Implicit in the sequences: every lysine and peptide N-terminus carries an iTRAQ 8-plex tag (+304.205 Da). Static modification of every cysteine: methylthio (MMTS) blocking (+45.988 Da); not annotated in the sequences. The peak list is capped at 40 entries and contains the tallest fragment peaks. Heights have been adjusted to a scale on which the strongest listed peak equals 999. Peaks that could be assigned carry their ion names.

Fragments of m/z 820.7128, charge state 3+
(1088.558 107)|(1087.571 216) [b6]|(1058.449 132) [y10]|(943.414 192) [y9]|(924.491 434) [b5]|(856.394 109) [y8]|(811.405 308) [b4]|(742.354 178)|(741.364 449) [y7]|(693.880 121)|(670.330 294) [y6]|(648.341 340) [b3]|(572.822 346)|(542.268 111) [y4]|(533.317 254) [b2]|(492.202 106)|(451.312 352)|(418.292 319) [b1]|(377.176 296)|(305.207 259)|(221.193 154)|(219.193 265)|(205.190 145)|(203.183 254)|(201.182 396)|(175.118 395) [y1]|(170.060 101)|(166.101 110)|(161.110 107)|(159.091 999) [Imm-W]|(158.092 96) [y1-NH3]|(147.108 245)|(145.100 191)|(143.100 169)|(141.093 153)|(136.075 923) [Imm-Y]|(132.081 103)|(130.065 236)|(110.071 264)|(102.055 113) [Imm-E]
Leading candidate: LN[+0.9840]DYLYWEDSN[+0.9840]AGAGFYR - 99%
Molecular formula: C106[13C]7H154N25[15N]O36; Explained intensity: 55%; Backbone bonds with an ion: 13 of 17; Residues whose order the peaks leave open: W7-E8, G13-A14, G15-Y17

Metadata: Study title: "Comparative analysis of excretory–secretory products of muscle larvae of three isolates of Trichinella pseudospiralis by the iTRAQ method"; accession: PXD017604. Origin (species): Trichinella pseudospiralis. The sample: material: excretory-secretory products of muscle larvae; time: muscle larva stage; isolates mixed: USA, Australia, Russia (2 channels each). Proteins were digested with trypsin. The instrument used was Q Exactive.